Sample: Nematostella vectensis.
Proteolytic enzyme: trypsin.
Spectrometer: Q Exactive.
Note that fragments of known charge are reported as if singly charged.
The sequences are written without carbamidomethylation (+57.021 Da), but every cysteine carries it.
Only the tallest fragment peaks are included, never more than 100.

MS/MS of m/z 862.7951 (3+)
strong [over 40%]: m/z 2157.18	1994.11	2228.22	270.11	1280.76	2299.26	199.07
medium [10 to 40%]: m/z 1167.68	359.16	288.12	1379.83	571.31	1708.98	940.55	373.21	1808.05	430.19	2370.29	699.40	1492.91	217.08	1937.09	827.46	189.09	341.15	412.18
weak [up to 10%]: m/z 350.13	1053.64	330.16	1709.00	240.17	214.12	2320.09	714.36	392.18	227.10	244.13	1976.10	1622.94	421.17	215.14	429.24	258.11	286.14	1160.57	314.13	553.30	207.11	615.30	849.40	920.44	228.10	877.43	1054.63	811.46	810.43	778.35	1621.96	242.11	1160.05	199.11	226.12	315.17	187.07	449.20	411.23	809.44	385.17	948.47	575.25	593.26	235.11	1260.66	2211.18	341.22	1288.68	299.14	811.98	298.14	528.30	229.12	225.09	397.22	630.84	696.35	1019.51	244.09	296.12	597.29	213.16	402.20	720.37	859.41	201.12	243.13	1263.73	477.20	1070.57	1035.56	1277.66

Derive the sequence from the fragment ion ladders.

Precursor at m/z 862.7951 and 3+, hence neutral mass 2585.363 Da.

y ladder, read from the C-terminal end, beginning with water plus a proton (19.018):
y(n) 373.21: +354.19 = unidentified residues
y(n) 571.31: +198.10 = possibly P + T
y(n) 699.40: +128.09 = K
y(n) 827.46: +128.06 = Q
y(n) 940.55: +113.09 = L/I
y(n) 1053.64: +113.09 = L/I
y(n) 1167.68: +114.04 = N
y(n) 1280.76: +113.08 = L/I
y(n) 1379.83: +99.07 = V
y(n) 1492.91: +113.08 = L/I
y(n) 1621.96: +129.05 = E
y(n) 1708.98: +87.02 = S
y(n) 1808.05: +99.07 = V
y(n) 1937.09: +129.04 = E
y(n) 1994.11: +57.02 = G
y(n) 2157.18: +163.07 = Y
y(n) 2228.22: +71.04 = A
y(n) 2299.26: +71.04 = A
y(n) 2370.29: +71.03 = A
Step from the last y ion to MH+: 216.08 = possibly D + T, or E + S

The b series goes from the N-terminus, and its starting value is a proton (1.007):
b2 217.08: +216.07 = possibly D + T, or E + S
b3 288.12: +71.04 = A
b4 359.16: +71.04 = A
b5 430.19: +71.03 = A
b6 593.26: +163.07 = Y

The steps fix [gap 216.07]AAAYGEVSELVLNLLQK[gap 198.10][gap 354.19], where a mass stands for residues that they leave open. Each L may be isoleucine.

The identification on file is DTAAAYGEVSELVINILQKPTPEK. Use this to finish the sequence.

Gap 216.07 -> DT (216.075)
Gap 198.10 -> PT (198.100)
Gap 354.19 -> PEK (354.190)
Its calculated mass is 2585.359 Da, and the precursor gives 2585.363.

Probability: 0.99
What each peak is: 373.21: y3 +PEK, 571.31: y5 +PT, 699.40: y6 +K, 827.46: y7 +Q, 940.55: y8 +L, 1053.64: y9 +I, 1167.68: y10 +N, 1280.76: y11 +I, 1379.83: y12 +V, 1492.91: y13 +L, 1621.96: y14 +E, 1708.98: y15 +S, 1808.05: y16 +V, 1937.09: y17 +E, 1994.11: y18 +G, 2157.18: y19 +Y, 2228.22: y20 +A, 2299.26: y21 +A, 2370.29: y22 +A, 217.08: b2 +DT, 288.12: b3 +A, 359.16: b4 +A, 430.19: b5 +A, 593.26: b6 +Y, 229.12: y4-NH3 2+, 553.30: y5-H2O, 810.43: y7-NH3, 1263.73: y11-NH3, 1976.10: y18-H2O, 1070.57: y19-NH3 2+, 2211.18: y20-NH3, 199.07: b2-H2O, 270.11: b3-H2O, 341.15: b4-H2O, 412.18: b5-H2O, 575.25: b6-H2O, 189.09: a2, 402.20: a5, 187.07: int GE, 199.11: int PT, 207.11: int AY-CO, 213.16: int LV, 214.12: int AAA, 215.14: int EL-CO, 226.12: int TAA-H2O, 227.10: int PE, 235.11: int AY, 243.13: int EL, 244.13: int TAA, 286.14: int GEV, 315.17: int TAAA, 330.16: int SEL, 341.22: int INI, 350.13: int YGE, 449.20: int YGEV